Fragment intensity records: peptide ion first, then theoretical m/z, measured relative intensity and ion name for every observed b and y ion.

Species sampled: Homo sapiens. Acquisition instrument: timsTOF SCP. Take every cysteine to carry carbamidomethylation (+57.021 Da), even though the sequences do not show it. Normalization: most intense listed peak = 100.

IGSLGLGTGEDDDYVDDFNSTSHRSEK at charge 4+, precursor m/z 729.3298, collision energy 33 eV
258.145	44	b3
363.187	63	y3
371.229	85	b4
428.250	28	b5
466.233	36	y8 2+
519.289	34	y4
523.255	46	y9 2+
541.334	7	b6
596.789	36	y10 2+
598.356	26	b7
654.302	59	y11 2+
656.347	26	y5
699.404	24	b8
711.816	100	y12 2+
743.379	42	y6
756.425	31	b9
761.350	79	y13 2+
842.882	70	y14 2+
844.427	12	y7
900.395	37	y15 2+
931.459	47	y8
957.909	45	y16 2+
1000.495	25	b11
1015.422	57	y17 2+
1045.502	15	y9
1108.454	16	y19 2+
1115.521	17	b12
1230.548	28	b13
1422.624	11	y12

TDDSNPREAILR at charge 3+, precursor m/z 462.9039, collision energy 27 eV
401.287	41	y3
427.764	44	y7 2+
472.324	36	y4
484.785	53	y8 2+
528.301	91	y9 2+
585.815	100	y10 2+
601.367	32	y5
643.328	83	y11 2+

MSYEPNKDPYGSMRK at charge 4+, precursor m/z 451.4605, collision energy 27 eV
371.189	91	y6 2+
419.716	100	y7 2+
434.254	49	y3
521.286	84	y4
578.308	97	y5
598.298	96	y10 2+
613.263	42	b10 2+
646.824	86	y11 2+
741.371	85	y6
838.424	90	y7
953.451	20	y8

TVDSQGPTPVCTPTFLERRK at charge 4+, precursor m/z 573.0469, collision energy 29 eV
316.150	49	b3
523.809	63	y8 2+
531.241	83	b5
574.333	70	y9 2+
588.262	52	b6
654.348	100	y10 2+
703.882	69	y11 2+
752.409	53	y12 2+
786.363	41	b8
802.932	79	y13 2+
851.459	36	y14 2+
879.970	52	y15 2+
1046.611	27	y8

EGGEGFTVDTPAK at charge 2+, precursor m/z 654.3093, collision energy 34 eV
218.150	30	y2
244.093	65	b3
315.203	70	y3
373.135	49	b4
416.250	64	y4
430.157	52	b5
531.277	88	y5
577.225	14	b6
630.346	68	y6
731.393	100	y7
878.462	68	y8
892.368	90	b9
935.483	87	y9
1064.526	38	y10
1090.469	50	b11
1121.547	43	y11

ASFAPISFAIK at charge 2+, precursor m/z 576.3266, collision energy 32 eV
306.145	6	b3
331.234	55	y3
377.182	26	b4
478.302	29	y4
565.334	33	y5
587.319	22	b6
678.419	19	y6
775.471	100	y7
846.508	32	y8
993.577	25	y9
1080.609	7	y10

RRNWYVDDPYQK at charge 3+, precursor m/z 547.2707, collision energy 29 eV
275.171	9	y2
388.701	8	b5 2+
438.235	34	y3
438.235	63	b6 2+
495.749	17	b7 2+
535.287	56	y4
553.262	100	b8 2+
601.789	73	b9 2+
650.314	18	y5
683.320	40	b10 2+
747.350	47	b11 2+

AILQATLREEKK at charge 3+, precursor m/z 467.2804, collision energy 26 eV
275.208	29	y2
404.250	31	y3
452.267	29	y7 2+
487.785	35	y8 2+
551.814	100	y9 2+
608.356	98	y10 2+
627.364	28	b11 2+
664.898	30	y11 2+
689.394	16	y5
802.478	18	y6
903.526	24	y7
974.563	12	y8
1102.621	11	y9

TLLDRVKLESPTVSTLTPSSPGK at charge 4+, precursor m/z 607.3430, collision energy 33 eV
204.134	55	y2
286.656	56	y6 2+
301.187	27	y3
328.223	54	b3
337.179	55	y7 2+
388.219	48	y4
444.245	40	y9 2+
475.251	5	y5
537.295	84	y11 2+
572.304	100	y6
578.340	43	b10 2+
599.351	64	b5
626.867	57	b11 2+
673.352	45	y7
677.390	61	b12 2+
698.420	66	b6
726.925	49	b13 2+
770.441	52	b14 2+
786.436	42	y8
820.965	58	b15 2+
877.507	63	b16 2+
887.483	40	y9
939.599	43	b8
974.515	33	y10
976.557	42	b18 2+
1106.613	35	y21 2+
1155.673	39	b10